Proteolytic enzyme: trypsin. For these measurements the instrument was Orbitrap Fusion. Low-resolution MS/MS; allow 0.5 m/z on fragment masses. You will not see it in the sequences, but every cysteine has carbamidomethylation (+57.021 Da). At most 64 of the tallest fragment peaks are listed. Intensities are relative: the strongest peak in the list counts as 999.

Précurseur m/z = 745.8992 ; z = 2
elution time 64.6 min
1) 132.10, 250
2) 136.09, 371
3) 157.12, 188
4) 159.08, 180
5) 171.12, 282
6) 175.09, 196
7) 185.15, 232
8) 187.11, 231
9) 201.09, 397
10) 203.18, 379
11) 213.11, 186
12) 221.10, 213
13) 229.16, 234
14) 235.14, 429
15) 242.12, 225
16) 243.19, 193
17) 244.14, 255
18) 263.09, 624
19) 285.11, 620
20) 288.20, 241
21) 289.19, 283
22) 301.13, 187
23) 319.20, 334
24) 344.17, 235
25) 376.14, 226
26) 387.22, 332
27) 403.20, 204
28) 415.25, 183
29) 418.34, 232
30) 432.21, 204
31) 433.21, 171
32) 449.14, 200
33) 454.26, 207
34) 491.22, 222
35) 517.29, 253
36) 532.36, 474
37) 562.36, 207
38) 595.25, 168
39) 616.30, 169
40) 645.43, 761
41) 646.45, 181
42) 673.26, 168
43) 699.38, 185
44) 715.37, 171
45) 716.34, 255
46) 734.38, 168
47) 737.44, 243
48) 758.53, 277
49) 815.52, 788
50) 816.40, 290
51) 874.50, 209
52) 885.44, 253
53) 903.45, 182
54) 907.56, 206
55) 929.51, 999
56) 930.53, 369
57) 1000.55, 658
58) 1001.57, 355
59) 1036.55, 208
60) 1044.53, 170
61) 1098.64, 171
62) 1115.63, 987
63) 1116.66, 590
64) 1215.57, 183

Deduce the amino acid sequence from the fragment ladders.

Charge 2+ and m/z 745.8992 put the neutral mass of the precursor at 1489.784 Da.

y series, read from the C-terminus, beginning at water plus a proton (19.018):
y? 319.20: +300.18 = possibly H + Y, or N + W
y? 418.34: +99.14 = V
y? 532.36: +114.02 = N
y? 645.43: +113.07 = L/I
y? 758.53: +113.10 = L/I
y? 815.52: +56.99 = G
y? 929.51: +113.99 = N
y? 1000.55: +71.04 = A
y? 1115.63: +115.08 = D
Subtract the last y ion from the whole peptide (MH+): 375.16 = a gap, not read here

b series, read from the N-terminus, beginning at a proton (1.007):
b2 263.09: +262.08 = possibly D + F, or D + M(+15.99), or M + M, or V + Y
b3 376.14: +113.05 = L/I
b4 491.22: +115.08 = D
b5 562.36: +71.14 = A

These steps get as far as [gap 262.08]LDANGLLNV[gap 300.18], leaving the gaps open. Each L may be isoleucine.

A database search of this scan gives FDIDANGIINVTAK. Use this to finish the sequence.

Gap 262.08 -> FD (262.095)
Gap 300.18 -> TAK (300.180)
The whole peptide comes to 1489.778 Da, against 1489.784 measured.

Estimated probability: 99%
Assigned peaks: y3 (319.20), y4 (418.34), y5 (532.36), y6 (645.43), y7 (758.53), y8 (815.52), y9 (929.51), y10 (1000.55), y11 (1115.63), b2 (263.09), b3 (376.14), b4 (491.22), b5 (562.36), y11-NH3 (1098.64), b7-H2O (715.37), b7-NH3 (716.34), a2 (235.14), y6 isotope (646.45), y8 isotope (816.40), y9 isotope (930.53), y10 isotope (1001.57), y11 isotope (1116.66)